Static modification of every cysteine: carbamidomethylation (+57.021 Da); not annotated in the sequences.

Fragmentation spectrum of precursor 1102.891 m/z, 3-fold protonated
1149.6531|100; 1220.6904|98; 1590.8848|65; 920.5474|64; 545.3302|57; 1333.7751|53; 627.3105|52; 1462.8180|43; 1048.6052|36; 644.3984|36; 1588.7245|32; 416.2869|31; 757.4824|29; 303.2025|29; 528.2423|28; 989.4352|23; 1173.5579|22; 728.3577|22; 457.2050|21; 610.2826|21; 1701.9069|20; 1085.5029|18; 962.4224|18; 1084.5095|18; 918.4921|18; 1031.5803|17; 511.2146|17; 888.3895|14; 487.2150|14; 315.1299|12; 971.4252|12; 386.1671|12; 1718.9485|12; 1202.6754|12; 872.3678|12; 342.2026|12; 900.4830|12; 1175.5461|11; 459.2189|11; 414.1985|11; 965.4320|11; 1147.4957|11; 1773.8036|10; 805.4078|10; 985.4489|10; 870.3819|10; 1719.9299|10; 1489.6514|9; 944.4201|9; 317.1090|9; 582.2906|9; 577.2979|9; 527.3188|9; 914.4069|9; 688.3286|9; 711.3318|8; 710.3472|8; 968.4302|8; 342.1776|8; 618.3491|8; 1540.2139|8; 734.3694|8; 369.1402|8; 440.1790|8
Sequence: AVN(deam)GANVTCTIASDNVQGAELATQYLVELVGK, strong
Modifications: deamidation on N3; Share of listed intensity explained: 82%; Cleavages seen: 22 of 31; Precursor neutral mass: 3305.651 Da; Order not fixed by the main ion series: A1-A5, I11-A12, S13-N15, V30-K32
Ion assignments:
1149.6531|100 (y10); 1220.6904|98 (y11); 1590.8848|65 (y15); 920.5474|64 (y8); 545.3302|57 (y5); 1333.7751|53 (y12); 627.3105|52 (b7); 1462.8180|43 (y13); 1048.6052|36 (y9); 644.3984|36 (y6); 1588.7245|32 (b16); 416.2869|31 (y4); 757.4824|29 (y7); 303.2025|29 (y3); 528.2423|28 (b6); 989.4352|23 (b10); 1173.5579|22 (b12); 728.3577|22 (b8); 457.2050|21 (int(DNVQ)); 610.2826|21 (b7-NH3); 1701.9069|20 (y16-NH3); 1085.5029|18 (b11-NH3); 962.4224|18 (?); 1084.5095|18 (b11-H2O); 918.4921|18 (?); 1031.5803|17 (y9-NH3); 511.2146|17 (b6-NH3); 888.3895|14 (b9); 487.2150|14 (?); 315.1299|12 (?); 971.4252|12 (b10-H2O); 386.1671|12 (int(QGAE)); 1718.9485|12 (y16); 1202.6754|12 (y11-H2O); 872.3678|12 (?); 342.2026|12 (int(LVE)); 900.4830|12 (?); 1175.5461|11 (?); 459.2189|11 (?); 414.1985|11 (b5); 965.4320|11 (?); 1147.4957|11 (?); 1773.8036|10 (b18); 805.4078|10 (?); 985.4489|10 (?); 870.3819|10 (b9-H2O); 1719.9299|10 (?); 1489.6514|9 (b15); 944.4201|9 (?); 317.1090|9 (int(SDN)); 582.2906|9 (?); 577.2979|9 (?); 527.3188|9 (y5-H2O); 914.4069|9 (?); 688.3286|9 (?); 711.3318|8 (b8-NH3); 710.3472|8 (b8-H2O); 968.4302|8 (?); 342.1776|8 (int(NVQ)); 618.3491|8 (?); 1540.2139|8 (?); 734.3694|8 (?); 369.1402|8 (?); 440.1790|8 (?)

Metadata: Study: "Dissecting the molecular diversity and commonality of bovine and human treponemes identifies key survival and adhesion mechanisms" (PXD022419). Conditions of this sample: organism: Treponema phagedenis; material: cell pellet. Protein digestion was performed with trypsin. Spectra were acquired on Q Exactive.